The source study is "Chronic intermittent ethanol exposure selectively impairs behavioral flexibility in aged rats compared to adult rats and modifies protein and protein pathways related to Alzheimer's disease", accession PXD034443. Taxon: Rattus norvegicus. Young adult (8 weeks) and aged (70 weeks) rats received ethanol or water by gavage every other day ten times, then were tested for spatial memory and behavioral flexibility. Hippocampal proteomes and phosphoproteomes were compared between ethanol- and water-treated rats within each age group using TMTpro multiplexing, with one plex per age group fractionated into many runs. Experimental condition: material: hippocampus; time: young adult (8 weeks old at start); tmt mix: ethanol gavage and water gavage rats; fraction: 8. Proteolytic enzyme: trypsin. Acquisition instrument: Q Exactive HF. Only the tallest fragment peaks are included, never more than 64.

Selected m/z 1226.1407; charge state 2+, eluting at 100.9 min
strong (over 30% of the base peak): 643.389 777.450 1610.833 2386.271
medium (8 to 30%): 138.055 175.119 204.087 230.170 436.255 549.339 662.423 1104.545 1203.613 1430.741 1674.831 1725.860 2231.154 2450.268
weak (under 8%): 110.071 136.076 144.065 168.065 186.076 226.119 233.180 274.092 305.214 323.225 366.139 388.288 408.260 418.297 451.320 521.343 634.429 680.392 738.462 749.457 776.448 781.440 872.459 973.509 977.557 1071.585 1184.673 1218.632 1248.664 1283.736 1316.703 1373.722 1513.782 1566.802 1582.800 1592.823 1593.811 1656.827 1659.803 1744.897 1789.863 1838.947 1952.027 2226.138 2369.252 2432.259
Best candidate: [TMTpro]-MLLDPM[Oxidation]GGIVMTNDGNAILR [0.99]
Elemental formula: C98[13C]7H180N26[15N]2O32S3 | Precursor error: +0.5 ppm | Share of listed intensity explained: 67% | Cleavages seen: 13 of 19 | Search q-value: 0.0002 | Source protein: T-complex protein 1 subunit gamma (Cct3, Q6P502) | Residues: 49-68 | Taxon: Rattus norvegicus | Neutral mass: 2450.267 Da | Order not fixed by the main ion series: P5-M6, N13-D14, G15-L19
Explained peaks:
ion	m/z
y1	175.119
intact tag	305.214
a1	408.260
b1	436.255
a2	521.343
b2	549.339
a3	634.429
y6	643.389
b3	662.423
a4	749.457
b4	777.450
y8	872.459
y9	973.509
b8-64	1071.585
y10	1104.545
b9-64	1184.673
y11	1203.613
b9	1248.664
b10-64	1283.736
y12	1316.703
y13	1373.722
y14	1430.741
y15-64	1513.782
y16-64	1610.833
y16-18	1656.827
y16	1674.831
y17-64	1725.860
b14-64	1744.897
y17	1789.863
y18-64	1838.947
y19-64	1952.027